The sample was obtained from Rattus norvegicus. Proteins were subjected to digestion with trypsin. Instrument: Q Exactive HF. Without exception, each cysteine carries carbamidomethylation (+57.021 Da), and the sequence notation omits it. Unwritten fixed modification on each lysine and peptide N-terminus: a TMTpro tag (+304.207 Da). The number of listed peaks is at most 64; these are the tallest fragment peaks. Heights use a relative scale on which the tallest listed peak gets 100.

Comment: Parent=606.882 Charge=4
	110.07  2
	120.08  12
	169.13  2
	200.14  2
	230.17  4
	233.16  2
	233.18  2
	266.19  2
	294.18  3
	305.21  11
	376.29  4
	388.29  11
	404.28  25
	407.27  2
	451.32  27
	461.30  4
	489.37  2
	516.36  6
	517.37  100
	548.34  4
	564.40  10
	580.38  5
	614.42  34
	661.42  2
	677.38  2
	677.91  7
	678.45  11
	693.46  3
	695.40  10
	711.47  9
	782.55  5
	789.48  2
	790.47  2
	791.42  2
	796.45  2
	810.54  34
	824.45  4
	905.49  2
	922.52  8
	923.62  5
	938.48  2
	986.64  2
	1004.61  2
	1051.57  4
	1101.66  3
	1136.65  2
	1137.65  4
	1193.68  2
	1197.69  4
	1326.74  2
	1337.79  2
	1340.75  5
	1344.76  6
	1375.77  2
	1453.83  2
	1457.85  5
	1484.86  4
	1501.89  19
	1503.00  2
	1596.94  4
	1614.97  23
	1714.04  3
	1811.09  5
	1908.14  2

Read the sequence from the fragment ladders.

The 4+ precursor at m/z 606.882 corresponds to a neutral mass of 2423.499 Da.

y series, reading in from the C-terminus, initial value water plus a proton (19.018):
y1 451.32: +432.30 = K(+304.21)
y2 564.40: +113.08 = L/I
y3 678.45: +114.05 = N
y5 922.52: +244.07 = a gap that fits D + E, or M(+15.99) + P (order open)
y7 1501.89: +579.37 = a gap that fits F + K(+304.21) (order open)
y8 1614.97: +113.08 = L/I
y9 1714.04: +99.07 = V
y10 1811.09: +97.05 = P
y11 1908.14: +97.05 = P
Last y -> MH+ (whole peptide): 516.37 = a gap that fits L/I + V, after taking off the terminal +304.21 (order open)

b ladder (N-terminus first), start = proton (1.007):
b1 404.28: +403.27 = V with the terminal +304.21
b2 517.37: +113.09 = L/I
b3 614.42: +97.05 = P
b4 711.47: +97.05 = P
b5 810.54: +99.07 = V
b6 923.62: +113.08 = L/I
b8 1503.00: +579.38 = a gap that fits F + K(+304.21) (order open)

That gives VLPPVL[gap 579.38][gap 244.07]NLK; these steps do not settle the rest. Mass does not tell L from I, so L stands for either.

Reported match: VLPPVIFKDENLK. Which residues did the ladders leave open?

579.38: FK(tmtpro), 579.371 by calculation
244.07: DE, 244.070 by calculation
Peptide mass: 2423.497 Da (calculated).

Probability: 99%
Marked peaks: 517.37: b2 | 810.54: b5 | 614.42: b3 | 451.32: y1 | 404.28: b1 | 1614.97: y8 | 1501.89: y7 | 120.08: Imm-F | 678.45: y3 | 305.21: intact tag | 564.40: y2 | 695.40: int. FKD | 711.47: b4 | 922.52: y5 | 677.91: y6++ | 923.62: b6 | 580.38: int. FK | 782.55: a5 | 1811.09: y10 | 548.34: int. KD | 1484.86: y7-NH3 | 824.45: int. FKDE | 376.29: a1 | 693.46: b4-H2O | 294.18: int. PPV | 1714.04: y9 | 1337.79: y6-NH3 | 407.27: int. LPPV | 986.64: int. PPVIFK | 661.42: y3-NH3 | 791.42: int. KDEN | 489.37: a2 | 789.48: y4-H2O | 1004.61: int. PVIFKD | 1503.00: b8 | 677.38: int. KDE | 1908.14: y11 | 790.47: y4-NH3 | 905.49: y5-NH3